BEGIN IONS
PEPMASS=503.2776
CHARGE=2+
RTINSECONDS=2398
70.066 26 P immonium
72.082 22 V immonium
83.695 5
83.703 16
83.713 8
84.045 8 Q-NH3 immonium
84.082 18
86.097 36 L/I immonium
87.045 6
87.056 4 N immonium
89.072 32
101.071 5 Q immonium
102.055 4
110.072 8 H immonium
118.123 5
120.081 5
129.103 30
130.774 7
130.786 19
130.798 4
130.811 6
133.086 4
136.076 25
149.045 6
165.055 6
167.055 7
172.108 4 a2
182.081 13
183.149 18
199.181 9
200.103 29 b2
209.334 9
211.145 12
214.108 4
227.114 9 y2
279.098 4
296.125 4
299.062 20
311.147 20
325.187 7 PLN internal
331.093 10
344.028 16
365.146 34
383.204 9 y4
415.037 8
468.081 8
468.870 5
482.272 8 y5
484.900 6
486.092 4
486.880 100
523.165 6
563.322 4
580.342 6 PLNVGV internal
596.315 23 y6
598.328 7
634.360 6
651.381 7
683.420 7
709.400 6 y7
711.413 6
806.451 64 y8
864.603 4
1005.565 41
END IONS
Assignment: AQPLNVGVAH - 99%
PTMs: none; Formula: C44H72N14O13; Bond coverage: 6 of 9; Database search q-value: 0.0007; Observed mass: 1004.541 Da; Stretches of unproven order: A1-Q2, G7-V8, A9-H10

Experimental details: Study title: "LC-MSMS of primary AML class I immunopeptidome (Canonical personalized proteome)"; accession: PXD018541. This sample is of Homo sapiens origin. No protease step here; the peptides were measured undigested. Data acquired on Q Exactive HF.